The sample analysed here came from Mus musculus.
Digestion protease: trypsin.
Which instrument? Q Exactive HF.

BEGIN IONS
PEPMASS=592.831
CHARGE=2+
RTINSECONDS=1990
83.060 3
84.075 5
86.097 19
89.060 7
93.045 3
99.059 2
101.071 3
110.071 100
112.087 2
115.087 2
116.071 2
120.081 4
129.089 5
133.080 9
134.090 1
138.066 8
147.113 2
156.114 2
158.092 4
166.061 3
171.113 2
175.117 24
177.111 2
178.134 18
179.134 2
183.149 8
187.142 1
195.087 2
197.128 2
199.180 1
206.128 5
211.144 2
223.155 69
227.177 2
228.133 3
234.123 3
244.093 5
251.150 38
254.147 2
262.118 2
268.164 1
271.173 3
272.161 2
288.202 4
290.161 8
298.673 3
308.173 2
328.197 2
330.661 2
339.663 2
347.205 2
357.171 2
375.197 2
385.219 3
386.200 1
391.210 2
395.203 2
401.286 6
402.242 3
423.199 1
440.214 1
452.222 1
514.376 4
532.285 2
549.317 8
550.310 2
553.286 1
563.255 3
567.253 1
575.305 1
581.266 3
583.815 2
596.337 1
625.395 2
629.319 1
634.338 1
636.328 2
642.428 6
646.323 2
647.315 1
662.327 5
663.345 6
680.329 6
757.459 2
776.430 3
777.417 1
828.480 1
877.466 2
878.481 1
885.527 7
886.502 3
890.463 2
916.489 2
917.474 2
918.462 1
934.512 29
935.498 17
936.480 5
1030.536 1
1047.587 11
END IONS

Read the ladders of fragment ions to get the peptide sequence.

With m/z 592.831 and charge 2+, the precursor has a neutral mass of 1183.647 Da.

The y ions, taken from the C-terminus, build up from water plus a proton (19.018):
y1 175.117: +156.099 = R
y2 288.202: +113.085 = L/I
y? 402.242: +114.040 = a gap consistent with N, or G + G
y? 549.317: +147.075 = F
y? 663.345: +114.028 = N
y? 776.430: +113.085 = L/I
y? 877.466: +101.036 = T
y? 1047.587: +170.121 = maybe A + V, or G + L/I; order not shown
Between the last y ion and the whole peptide (MH+): 137.07 = H

With a proton (1.007) as the starting point, the b ladder from the N-terminus reads:
b2 251.150: +250.143 = maybe H + L/I; order not shown
b3 308.173: +57.023 = G

Between the cleavages of b 251.150 and y 1047.587, by the precursor mass: 113.07 = L/I

From these steps alone: HLGTLNF[114.040 Da]LR. Leu and Ile weigh the same, so both are written L.

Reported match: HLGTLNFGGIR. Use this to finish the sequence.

GG weighs 114.043, for the gap of 114.040.
Total: 1183.646 Da calculated, 1183.647 Da from the precursor.

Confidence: very high
Identified fragments:
175.117: y1
288.202: y2
402.242: y4
549.317: y5
663.345: y6
776.430: y7
877.466: y8
934.512: y9
1047.587: y10
251.150: b2
308.173: b3
158.092: y1-NH3
271.173: y2-NH3
328.197: y3-NH3
385.219: y4-NH3
532.285: y5-NH3
646.323: y6-NH3
916.489: y9-H2O
917.474: y9-NH3
290.161: b3-H2O
391.210: b4-H2O
223.155: a2
583.815: p-H2O 2+
171.113: internal-LG
228.133: internal-LN
234.123: internal-NF-CO
262.118: internal-NF
375.197: internal-LNF
386.200: internal-GTLN
86.097: imm L/I
110.071: imm H
112.087: imm R-NH3
120.081: imm F
Probable second peptide in the scan: LDGHGTVPLGADQILLR, charge 3, m/z 592.33; its peaks: y3 401.286, b4 423.199, b6 581.266, y5 642.428, b7 680.329, b9 890.463